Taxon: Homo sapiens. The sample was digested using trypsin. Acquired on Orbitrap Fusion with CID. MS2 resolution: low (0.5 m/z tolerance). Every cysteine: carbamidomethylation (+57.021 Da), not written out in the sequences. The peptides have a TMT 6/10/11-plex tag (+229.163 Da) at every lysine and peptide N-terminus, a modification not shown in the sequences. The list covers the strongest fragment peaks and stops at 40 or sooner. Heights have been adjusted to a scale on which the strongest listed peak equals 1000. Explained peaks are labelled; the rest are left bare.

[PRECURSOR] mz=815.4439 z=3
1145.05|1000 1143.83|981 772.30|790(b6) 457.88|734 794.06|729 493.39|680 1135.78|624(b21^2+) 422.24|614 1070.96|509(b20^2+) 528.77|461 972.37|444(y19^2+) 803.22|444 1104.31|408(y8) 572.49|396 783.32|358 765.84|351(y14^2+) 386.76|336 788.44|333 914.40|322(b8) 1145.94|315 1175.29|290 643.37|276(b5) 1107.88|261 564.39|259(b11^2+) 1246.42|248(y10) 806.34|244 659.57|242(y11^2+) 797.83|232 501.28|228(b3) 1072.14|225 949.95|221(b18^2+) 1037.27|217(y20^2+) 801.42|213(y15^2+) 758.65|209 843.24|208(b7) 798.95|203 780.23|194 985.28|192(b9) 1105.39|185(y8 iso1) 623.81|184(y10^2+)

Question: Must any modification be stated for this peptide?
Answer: No, none.

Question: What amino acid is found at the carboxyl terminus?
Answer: Arginine (R)

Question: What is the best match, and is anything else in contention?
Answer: AAEAAEAAAAAAAAGSGKLEER
Confidence: almost certain, 99%

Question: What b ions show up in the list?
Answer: b3, b5, b6, b7, b8, b9, b11, b18, b20 and b21.

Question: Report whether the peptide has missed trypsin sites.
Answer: Number missed: 1, directly after K18.